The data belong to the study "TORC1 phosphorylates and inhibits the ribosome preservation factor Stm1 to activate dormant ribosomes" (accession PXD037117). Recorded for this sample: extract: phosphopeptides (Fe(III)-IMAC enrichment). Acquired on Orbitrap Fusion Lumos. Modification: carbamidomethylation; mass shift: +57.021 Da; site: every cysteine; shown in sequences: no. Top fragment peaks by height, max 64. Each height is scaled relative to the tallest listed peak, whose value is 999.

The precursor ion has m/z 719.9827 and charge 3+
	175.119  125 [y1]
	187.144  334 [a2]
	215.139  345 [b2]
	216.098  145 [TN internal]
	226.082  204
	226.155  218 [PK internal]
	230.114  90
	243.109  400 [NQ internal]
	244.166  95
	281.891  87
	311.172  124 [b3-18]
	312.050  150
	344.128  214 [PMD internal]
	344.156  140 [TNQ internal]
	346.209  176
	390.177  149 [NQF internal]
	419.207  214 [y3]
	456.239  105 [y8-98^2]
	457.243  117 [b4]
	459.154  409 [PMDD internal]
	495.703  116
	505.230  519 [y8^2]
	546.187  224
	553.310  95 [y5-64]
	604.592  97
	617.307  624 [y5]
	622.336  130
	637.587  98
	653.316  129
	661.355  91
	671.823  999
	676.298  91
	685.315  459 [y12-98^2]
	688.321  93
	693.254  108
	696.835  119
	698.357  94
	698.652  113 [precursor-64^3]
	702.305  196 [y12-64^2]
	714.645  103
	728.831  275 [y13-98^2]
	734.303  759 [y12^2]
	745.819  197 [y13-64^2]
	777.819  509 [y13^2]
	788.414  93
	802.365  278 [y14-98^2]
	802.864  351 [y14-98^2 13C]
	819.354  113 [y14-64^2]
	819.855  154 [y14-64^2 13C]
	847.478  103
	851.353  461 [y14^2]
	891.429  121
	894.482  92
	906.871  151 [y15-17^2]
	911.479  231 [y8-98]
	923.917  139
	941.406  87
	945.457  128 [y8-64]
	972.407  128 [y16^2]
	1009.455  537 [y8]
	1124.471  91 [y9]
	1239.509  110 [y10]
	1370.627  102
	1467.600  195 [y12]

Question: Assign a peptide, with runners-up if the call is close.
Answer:
1. LTNQFSPMDDPKS[+79.9663]PTPM[+15.9949]R: high

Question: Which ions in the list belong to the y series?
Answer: y1, y3, y5, y8, y9, y10, y12, y13, y14 and y16.